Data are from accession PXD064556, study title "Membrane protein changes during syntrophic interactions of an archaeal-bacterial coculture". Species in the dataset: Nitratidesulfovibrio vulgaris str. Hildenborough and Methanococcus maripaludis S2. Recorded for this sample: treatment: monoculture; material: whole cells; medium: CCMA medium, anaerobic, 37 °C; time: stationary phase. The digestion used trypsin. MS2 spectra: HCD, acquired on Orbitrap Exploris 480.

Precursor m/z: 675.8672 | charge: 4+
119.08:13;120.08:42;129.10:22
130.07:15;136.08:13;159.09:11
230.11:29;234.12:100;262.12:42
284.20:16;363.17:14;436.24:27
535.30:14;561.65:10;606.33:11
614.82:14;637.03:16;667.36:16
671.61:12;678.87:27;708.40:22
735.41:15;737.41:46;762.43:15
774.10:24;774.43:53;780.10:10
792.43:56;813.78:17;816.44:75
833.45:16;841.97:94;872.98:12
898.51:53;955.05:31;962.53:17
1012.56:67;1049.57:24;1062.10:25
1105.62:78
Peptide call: NFTQSVDLIVNLKELDLSRPENR [99%]
Theoretical neutral mass: 2699.4242 Da | Mass error: +5.7 ppm | Intensity explained: 71% | Backbone bonds with an ion: 13 of 22 | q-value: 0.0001 | Order taken from the database: N1-F2, E14-D16, L17-R23
Fragment annotation: immonium F 120.08, internal-TQ 230.11, a2+ 234.12, b2+ 262.12, b3+ 363.17, y7++ 436.24, y14+++ 561.65, y10++ 614.82, y16+++ 637.03, prec-NH3++++ 671.61, y11++ 678.87, y18+++ 708.40, y12++ 735.41, y19+++ 737.41, y20+++ 780.10, y13++ 792.43, y21+++ 813.78, y14-NH3++ 833.45, y14++ 841.97, y15++ 898.51, y16++ 955.05, y17++ 1012.56, y18++ 1062.10, y19++ 1105.62